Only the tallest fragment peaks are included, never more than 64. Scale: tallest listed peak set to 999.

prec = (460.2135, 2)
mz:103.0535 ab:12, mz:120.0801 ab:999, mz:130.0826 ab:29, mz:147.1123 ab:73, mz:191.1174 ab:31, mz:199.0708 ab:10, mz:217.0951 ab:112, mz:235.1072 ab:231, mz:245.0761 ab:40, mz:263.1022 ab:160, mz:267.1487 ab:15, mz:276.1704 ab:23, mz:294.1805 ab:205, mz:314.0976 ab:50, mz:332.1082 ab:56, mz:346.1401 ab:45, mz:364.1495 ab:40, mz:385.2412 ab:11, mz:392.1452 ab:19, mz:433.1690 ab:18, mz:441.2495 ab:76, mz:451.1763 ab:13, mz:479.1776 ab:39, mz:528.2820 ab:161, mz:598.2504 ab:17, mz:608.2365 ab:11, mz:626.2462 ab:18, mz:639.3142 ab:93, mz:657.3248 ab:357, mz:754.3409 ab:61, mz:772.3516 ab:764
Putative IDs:
- FDESFFK 99%
Calculated monoisotopic mass: 918.4123 Da; Mass error: +0.1 ppm; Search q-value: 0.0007; Precursor neutral mass: 918.412 Da
What each peak is:
147.1123	y1
294.1805	y2
441.2495	y3
528.2820	y4
657.3248	y5
772.3516	y6
263.1022	b2
392.1452	b3
479.1776	b4
626.2462	b5
276.1704	y2-H2O
639.3142	y5-H2O
754.3409	y6-H2O
608.2365	b5-H2O
235.1072	a2
364.1495	a3
598.2504	a5
245.0761	internal-DE
314.0976	internal-DES-H2O
332.1082	internal-DES
120.0801	imm(F)

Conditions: Proteins were cut into peptides with trypsin. MS/MS acquired on LTQ Orbitrap Elite.